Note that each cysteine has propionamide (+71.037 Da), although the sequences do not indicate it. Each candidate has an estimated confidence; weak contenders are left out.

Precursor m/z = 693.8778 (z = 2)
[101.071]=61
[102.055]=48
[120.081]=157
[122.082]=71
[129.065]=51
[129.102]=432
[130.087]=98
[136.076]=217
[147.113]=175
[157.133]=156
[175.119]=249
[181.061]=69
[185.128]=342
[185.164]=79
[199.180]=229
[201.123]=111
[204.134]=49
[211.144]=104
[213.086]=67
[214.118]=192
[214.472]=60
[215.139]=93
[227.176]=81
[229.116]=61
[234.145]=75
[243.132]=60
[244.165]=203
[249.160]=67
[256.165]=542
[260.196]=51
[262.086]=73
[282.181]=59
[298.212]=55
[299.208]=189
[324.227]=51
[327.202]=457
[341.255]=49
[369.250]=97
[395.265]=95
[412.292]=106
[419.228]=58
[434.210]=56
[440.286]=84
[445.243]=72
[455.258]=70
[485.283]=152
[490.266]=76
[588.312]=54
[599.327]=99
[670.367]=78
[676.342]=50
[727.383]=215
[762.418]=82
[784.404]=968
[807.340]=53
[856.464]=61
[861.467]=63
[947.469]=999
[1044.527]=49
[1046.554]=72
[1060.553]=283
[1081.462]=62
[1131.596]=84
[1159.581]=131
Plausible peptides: unassigned

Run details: Digestion enzyme: trypsin. The fragmentation method was HCD.